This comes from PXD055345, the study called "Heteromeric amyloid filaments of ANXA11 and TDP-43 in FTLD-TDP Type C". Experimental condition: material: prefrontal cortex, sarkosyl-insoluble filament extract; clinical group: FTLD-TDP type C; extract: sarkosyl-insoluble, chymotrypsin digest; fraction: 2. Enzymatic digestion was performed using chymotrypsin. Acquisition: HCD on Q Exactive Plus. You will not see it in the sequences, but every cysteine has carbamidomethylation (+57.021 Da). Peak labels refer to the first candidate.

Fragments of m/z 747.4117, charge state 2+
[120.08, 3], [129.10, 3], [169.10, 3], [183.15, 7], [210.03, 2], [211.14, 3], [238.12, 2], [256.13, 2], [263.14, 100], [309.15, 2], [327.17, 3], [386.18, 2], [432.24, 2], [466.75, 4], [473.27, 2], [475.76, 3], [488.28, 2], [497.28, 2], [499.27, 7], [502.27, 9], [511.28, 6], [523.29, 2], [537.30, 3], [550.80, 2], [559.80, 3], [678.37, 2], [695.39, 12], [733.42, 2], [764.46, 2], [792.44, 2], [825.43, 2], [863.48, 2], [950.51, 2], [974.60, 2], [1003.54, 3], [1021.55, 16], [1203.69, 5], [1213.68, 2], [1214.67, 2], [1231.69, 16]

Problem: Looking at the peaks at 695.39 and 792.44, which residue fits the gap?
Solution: The difference is 97.05, which corresponds to proline (P), residue mass 97.05.

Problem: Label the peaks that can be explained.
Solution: [(263.14, "y2 +PF"), (473.27, "y4 +PI"), (386.18, "b3 +CPK"), (499.27, "b4 +L"), (695.39, "b6 +PV"), (792.44, "b7 +P"), (863.48, "b8 +A"), (432.24, "b8(2+)"), (950.51, "b9 +S"), (475.76, "b9(2+)"), (1021.55, "b10 +A"), (511.28, "b10(2+)"), (559.80, "b11(2+) +P"), (1231.69, "b12 +I"), (678.37, "b6-NH3"), (466.75, "b9-H2O(2+)"), (1003.54, "b10-H2O"), (502.27, "b10-H2O(2+)"), (550.80, "b11-H2O(2+)"), (1213.68, "b12-H2O"), (1203.69, "a12"), (169.10, "internal PA"), (183.15, "internal LP-CO"), (211.14, "internal LP"), (238.12, "internal PAS-H2O"), (256.13, "internal PAS"), (327.17, "internal PASA"), (523.29, "internal PVPASA"), (537.30, "internal PASAPI"), (120.08, "immonium F"), (1214.67, "b12-H2O iso1")]

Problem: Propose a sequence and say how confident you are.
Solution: CPKLPVPASAPIPF
Conf.: 99%

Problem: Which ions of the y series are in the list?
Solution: y2 and y4.

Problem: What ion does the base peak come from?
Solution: The peak at m/z 263.14 belongs to y2, i.e. the last 2 residues (PF), charge 1+.